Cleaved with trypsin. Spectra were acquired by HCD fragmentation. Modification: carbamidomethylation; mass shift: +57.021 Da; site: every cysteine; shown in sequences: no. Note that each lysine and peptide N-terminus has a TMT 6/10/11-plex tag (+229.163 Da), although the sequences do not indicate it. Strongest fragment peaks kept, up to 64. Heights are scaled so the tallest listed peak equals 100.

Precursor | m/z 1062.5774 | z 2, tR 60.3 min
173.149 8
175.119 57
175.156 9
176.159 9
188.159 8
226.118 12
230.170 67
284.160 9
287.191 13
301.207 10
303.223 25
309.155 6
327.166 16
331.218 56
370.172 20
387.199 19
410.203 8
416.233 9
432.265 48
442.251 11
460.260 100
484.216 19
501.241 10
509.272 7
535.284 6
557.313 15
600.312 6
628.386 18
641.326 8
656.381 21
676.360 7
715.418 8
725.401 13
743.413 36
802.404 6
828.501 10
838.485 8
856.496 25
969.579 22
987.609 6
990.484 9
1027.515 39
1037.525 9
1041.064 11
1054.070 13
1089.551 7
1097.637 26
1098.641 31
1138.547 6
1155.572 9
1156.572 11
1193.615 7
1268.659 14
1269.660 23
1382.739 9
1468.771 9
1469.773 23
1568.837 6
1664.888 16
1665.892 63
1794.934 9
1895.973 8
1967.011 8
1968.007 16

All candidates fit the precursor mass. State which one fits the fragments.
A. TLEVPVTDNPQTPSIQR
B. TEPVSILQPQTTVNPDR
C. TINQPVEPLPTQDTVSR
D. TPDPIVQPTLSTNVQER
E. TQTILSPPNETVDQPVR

Option B: TEPVSILQPQTTVNPDR. The b and y ions that match come to 4 for A, 18 for B, 2 for C, 2 for D and 3 for E.

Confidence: confident, 99%
Explained peaks: 175.12 -> y1+, 226.12 -> internal QP, 230.17 -> intact tag, 284.16 -> internal PVS, 303.22 -> a1+, 309.16 -> internal PQT-H2O, 327.17 -> internal PQT, 331.22 -> b1+, 370.17 -> y3-NH3+, 387.20 -> y3+, 432.27 -> a2+, 442.25 -> b2-H2O+, 460.26 -> b2+, 484.22 -> y4-NH3+, 501.24 -> y4+, 557.31 -> b3+, 600.31 -> y5+, 628.39 -> a4+, 641.33 -> internal PQTTVN, 656.38 -> b4+, 715.42 -> a5+, 725.40 -> b5-H2O+, 743.41 -> b5+, 802.40 -> y7+, 828.50 -> a6+, 838.49 -> b6-H2O+, 856.50 -> b6+, 969.58 -> b7+, 1027.52 -> y9+, 1054.07 -> precursor-NH3++, 1097.64 -> b8+, 1098.64 -> b8+ isotope, 1138.55 -> y10-NH3+, 1155.57 -> y10+, 1156.57 -> y10+ isotope, 1268.66 -> y11+, 1468.77 -> y13+, 1664.89 -> y15+
Looks chimeric with: AFNNAGEGVPLYESATTR (2+, m/z 1063.54): 535.28 -> y5+, 676.36 -> b4+, 990.48 -> b8+, 1037.53 -> y9+, 1089.55 -> b9+, 1193.62 -> y11+